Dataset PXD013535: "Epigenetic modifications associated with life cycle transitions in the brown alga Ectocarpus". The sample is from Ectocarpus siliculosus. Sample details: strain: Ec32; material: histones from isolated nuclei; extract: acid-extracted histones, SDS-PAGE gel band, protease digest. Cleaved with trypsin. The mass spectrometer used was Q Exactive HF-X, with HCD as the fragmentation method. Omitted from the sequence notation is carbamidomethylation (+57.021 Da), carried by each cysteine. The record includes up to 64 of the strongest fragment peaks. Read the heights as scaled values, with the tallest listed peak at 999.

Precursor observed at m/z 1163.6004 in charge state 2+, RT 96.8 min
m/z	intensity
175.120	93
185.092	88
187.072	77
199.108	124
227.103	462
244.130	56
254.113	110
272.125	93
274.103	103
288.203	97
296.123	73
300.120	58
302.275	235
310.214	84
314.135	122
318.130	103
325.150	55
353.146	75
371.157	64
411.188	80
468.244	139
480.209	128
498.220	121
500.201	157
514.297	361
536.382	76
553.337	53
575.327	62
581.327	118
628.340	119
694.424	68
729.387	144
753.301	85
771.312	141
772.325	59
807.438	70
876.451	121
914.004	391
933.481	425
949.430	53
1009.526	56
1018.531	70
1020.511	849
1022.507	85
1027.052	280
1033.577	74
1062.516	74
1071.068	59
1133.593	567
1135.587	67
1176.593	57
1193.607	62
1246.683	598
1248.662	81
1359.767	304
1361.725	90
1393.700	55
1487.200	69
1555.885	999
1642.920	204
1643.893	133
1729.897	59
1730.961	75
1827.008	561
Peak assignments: 175.120 -> y1; 288.203 -> y2; 514.297 -> y4; 628.340 -> y5; 729.387 -> y6; 876.451 -> y7; 933.481 -> y8; 1020.511 -> y9; 1133.593 -> y10; 1246.683 -> y11; 1359.767 -> y12; 1555.885 -> y14; 1642.920 -> y15; 1827.008 -> y17; 914.004 -> y17++; 1027.052 -> y19++; 187.072 -> b2; 274.103 -> b3; 371.157 -> b4; 500.201 -> b5; 771.312 -> b8; 1193.607 -> b12; 1393.700 -> b14; 1018.531 -> y19-NH3++; 353.146 -> b4-H2O; 753.301 -> b8-H2O; 949.430 -> b10-H2O; 1062.516 -> b11-H2O; 185.092 -> internal SP; 199.108 -> internal PE-CO; 227.103 -> internal PE; 254.113 -> internal PSS-H2O; 272.125 -> internal PSS; 296.123 -> internal SPE-H2O; 310.214 -> internal PVI; 314.135 -> internal SPE; 411.188 -> internal SPEP; 468.244 -> internal PSSPV; 498.220 -> internal PEPSS; 536.382 -> internal PVILI; 581.327 -> internal PSSPVI
Proposed peptide: DASPEPSSPVILISGFTNPELR
Assignment confidence: 99%
PTMs: none
Elemental formula: C103H164N26O35
Theoretical neutral mass: 2325.1852 Da
Error: +0.4 ppm
Matched intensity: 83%
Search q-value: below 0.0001
Measured neutral mass: 2325.186 Da